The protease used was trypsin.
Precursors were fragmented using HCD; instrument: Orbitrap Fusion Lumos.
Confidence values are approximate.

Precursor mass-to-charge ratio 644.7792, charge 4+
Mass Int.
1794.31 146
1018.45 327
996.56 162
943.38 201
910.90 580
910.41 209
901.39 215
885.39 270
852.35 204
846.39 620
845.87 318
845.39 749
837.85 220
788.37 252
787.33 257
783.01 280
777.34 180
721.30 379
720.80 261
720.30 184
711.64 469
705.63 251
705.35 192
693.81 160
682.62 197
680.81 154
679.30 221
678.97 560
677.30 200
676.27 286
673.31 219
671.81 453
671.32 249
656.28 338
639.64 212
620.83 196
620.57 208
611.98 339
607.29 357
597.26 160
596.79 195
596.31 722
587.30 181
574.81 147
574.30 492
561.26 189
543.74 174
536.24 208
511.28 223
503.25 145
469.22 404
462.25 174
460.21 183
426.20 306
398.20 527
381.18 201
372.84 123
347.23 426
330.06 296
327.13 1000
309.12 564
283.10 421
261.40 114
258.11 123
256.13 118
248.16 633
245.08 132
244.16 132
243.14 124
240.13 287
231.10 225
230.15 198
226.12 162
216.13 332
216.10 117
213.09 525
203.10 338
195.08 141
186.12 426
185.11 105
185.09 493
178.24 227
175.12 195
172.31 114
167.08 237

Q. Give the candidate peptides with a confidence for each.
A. ETNVSKEDTDQEEKAS(+79.97)NEDVTK (0.98)

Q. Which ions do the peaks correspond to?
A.
a2+	203.10
b2-H2O+	213.09
y2-H2O+	230.15
b2+	231.10
y2+	248.16
b3-H2O+	327.13
y3+	347.23
b4-H2O+	426.20
SKED internal	460.21
y4+	462.25
y9++	536.24
y11-H2O++	656.28
y17+++	682.62
y6+	705.35
y18+++	711.64
y12-H2O++	720.30
y12-NH3++	720.80
y12-NH3++ isotope	721.30
b7+	788.37
y8-H3PO4+	845.39
y15-H3PO4++	845.87
b8-H2O+	885.39
y16-H3PO4++	910.41
y8+	943.38

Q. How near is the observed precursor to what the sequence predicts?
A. Taking 644.7775 as the calculated m/z, the error equals +2.6 ppm.

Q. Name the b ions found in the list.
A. b2 and b7.

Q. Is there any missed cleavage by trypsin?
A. missed=2; after K6 and K14.